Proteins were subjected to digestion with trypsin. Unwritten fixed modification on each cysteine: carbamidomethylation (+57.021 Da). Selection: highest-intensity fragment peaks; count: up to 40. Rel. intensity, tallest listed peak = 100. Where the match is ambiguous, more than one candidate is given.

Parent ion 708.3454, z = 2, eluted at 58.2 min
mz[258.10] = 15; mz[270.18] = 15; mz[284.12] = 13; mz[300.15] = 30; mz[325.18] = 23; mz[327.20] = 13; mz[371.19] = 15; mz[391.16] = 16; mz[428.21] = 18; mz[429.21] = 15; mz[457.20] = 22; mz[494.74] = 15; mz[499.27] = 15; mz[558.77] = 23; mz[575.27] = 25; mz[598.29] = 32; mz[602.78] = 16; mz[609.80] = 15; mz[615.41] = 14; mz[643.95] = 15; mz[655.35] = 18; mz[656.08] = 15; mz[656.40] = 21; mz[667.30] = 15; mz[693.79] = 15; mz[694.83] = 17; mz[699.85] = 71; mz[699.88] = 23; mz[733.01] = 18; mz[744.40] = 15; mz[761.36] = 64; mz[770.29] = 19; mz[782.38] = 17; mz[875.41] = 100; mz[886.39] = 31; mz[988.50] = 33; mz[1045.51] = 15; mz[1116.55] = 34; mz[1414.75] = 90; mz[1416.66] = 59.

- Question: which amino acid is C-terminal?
  Arginine, R.

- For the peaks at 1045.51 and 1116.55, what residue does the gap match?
  Observed difference: 71.04. Matching residue: alanine (A). Residue mass: 71.04.

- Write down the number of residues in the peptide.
  Residue count: 12.

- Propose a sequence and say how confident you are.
  1) AVEAGINYFEFR (very strong, 99%)

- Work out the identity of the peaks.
  875.41 is y6 | 699.85 is p-17^2 | 761.36 is y5 | 1116.55 is y9 | 988.50 is y7 | 598.29 is y4 | 300.15 is b3 | 558.77 is y9^2 | 428.21 is b5 | 655.35 is b7 | 429.21 is y6-18^2 | 1045.51 is y8 | 371.19 is b4 | 494.74 is y7^2

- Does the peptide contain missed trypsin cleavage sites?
  None present.